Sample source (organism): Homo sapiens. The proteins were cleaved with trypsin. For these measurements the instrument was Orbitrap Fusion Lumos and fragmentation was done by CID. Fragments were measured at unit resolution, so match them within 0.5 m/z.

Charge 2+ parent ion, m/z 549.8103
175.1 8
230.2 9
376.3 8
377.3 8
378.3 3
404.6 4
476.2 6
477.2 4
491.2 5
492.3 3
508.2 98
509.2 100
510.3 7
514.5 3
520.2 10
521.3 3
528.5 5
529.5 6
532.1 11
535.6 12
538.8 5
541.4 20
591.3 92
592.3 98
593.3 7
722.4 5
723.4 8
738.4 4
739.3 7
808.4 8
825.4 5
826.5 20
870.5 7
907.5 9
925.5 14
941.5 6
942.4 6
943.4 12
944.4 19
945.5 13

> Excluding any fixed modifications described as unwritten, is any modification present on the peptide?
Yes. Modification entry: a TMT 6/10/11-plex tag on the N-terminus.

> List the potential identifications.
(+229.16)-FVDFSVR
Chance of being right: 0.99

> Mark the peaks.
y1 at 175.1, y4 at 508.2, y6 at 722.4, b1 at 377.3, b2 at 476.2, b3 at 591.3, b4 at 738.4, b5 at 825.4, y4-NH3 at 491.2

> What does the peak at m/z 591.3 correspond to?
Peak at m/z 591.3, assigned b3: the first 3 residues (FVD), charge 1+.

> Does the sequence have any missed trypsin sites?
Zero.

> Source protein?
Histidine-rich glycoprotein (HRG, P04196), residues 195 to 201.

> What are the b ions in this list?
b1, b2, b3, b4 and b5.